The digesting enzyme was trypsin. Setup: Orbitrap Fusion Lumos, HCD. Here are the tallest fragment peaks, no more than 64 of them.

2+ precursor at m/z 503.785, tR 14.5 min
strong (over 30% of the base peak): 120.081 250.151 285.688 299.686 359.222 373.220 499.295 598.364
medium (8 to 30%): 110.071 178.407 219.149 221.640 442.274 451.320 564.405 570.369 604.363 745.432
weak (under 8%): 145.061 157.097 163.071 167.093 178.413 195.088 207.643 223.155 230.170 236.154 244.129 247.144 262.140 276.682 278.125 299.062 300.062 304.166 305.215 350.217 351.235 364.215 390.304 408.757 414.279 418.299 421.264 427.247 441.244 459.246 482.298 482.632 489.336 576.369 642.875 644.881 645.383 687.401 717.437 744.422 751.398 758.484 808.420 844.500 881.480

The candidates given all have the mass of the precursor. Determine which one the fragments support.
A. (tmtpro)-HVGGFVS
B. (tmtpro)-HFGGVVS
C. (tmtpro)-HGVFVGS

C, peptide (tmtpro)-HGVFVGS. Matched b and y fragment ions: 2 for A, 1 for B and 8 for C.

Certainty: 95%
Assignments: {"immonium H": 110.071, "immonium F": 120.081, "y2-H2O": 145.061, "int GV": 157.097, "y2": 163.071, "int VF-CO": 219.149, "y3-H2O": 244.129, "int VF": 247.144, "y3": 262.140, "int GVF": 304.166, "whole tag": 305.215, "b4-H2O²⁺": 364.215, "b4²⁺": 373.220, "a1": 414.279, "b1": 442.274, "b2": 499.295, "a3": 570.369, "b3": 598.364, "a4": 717.437, "b4": 745.432, "b5": 844.500}